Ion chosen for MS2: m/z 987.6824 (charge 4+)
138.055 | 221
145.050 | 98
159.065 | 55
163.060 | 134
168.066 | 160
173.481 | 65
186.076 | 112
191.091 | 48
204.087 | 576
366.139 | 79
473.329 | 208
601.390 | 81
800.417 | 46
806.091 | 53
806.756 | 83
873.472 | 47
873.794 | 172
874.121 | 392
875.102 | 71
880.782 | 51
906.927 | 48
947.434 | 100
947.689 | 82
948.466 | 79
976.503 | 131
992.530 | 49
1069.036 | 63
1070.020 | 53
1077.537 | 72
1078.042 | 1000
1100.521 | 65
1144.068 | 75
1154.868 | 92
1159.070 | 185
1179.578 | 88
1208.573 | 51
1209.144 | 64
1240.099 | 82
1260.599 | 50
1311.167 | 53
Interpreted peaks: HexNAc fragment oxonium (138.06) | HexNAc-2H2O oxonium (168.07) | HexNAc-H2O oxonium (186.08) | HexNAc oxonium (204.09) | HexHexNAc oxonium (366.14) | y2 (473.33) | y3 (601.39) | Y0^2+ (976.50) | y6 (992.53) | Y1^2+ (1078.04) | Y2^2+ (1179.58) | Y3^2+ (1260.60)
Plausible peptides:
#1 [+229.1629]-AQNC[+57.0215]TGVEFDQPK[+229.1629] with an N-glycan of about 1996 Da, composition not settled [90%]
Precursor neutral mass: 3946.700 Da

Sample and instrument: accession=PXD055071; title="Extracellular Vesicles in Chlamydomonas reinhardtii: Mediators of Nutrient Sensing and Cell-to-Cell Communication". The sample material stems from Chlamydomonas reinhardtii. The sample: material: extracellular vesicles from culture medium. Enzyme used for proteolysis: trypsin. The measurements used Orbitrap Fusion as the mass spectrometer and HCD for fragmentation.